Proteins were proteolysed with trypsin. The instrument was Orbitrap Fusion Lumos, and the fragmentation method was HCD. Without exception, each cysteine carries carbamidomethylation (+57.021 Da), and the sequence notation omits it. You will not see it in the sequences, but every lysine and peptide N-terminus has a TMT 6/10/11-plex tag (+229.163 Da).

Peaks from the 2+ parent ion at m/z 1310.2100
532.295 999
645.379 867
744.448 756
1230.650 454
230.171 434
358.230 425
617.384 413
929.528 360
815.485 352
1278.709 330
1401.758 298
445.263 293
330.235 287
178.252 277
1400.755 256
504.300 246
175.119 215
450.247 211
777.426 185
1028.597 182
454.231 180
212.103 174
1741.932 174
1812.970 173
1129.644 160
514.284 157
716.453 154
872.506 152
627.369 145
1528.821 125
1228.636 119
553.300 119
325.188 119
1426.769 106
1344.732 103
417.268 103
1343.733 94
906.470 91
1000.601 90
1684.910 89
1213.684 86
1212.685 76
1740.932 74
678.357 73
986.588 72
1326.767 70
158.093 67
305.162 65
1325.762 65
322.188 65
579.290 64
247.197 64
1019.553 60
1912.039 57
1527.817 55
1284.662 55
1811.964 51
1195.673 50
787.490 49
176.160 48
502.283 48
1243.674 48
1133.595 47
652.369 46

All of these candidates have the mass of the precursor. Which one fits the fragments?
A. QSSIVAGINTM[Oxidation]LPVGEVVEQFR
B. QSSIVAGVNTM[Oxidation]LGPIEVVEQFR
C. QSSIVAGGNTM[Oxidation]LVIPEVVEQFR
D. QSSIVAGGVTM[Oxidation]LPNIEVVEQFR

D, sequence QSSIVAGGVTM[Oxidation]LPNIEVVEQFR. The number of matched b and y ions is 14 for A, 15 for B, 15 for C and 21 for D.

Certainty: 99%
Peak annotations:
y1-NH3 158.093
y1 175.119
int PN 212.103
whole tag 230.171
y2-NH3 305.162
y2 322.188
int LPN 325.188
a1 330.235
b1 358.230
a2 417.268
b2 445.263
y3 450.247
int PNIE 454.231
a3 504.300
b3-H2O 514.284
b3 532.295
int PNIEV 553.300
y4 579.290
a4 617.384
b4-H2O 627.369
b4 645.379
int PNIEVV 652.369
y5 678.357
a5 716.453
b5 744.448
y6 777.426
a6 787.490
b6 815.485
b7 872.506
y7 906.470
b8 929.528
a9 1000.601
y8 1019.553
b9 1028.597
b10 1129.644
y9 1133.595
b11-CH4SO 1212.685
b11-CH4SO M+1 1213.684
y10 1230.650
b12-CH4SO 1325.762
b12-CH4SO M+1 1326.767
y11 1343.733
y11 M+1 1344.732
y12-CH4SO 1426.769
y13-CH4SO 1527.817
y16-CH4SO 1740.932
y17-CH4SO 1811.964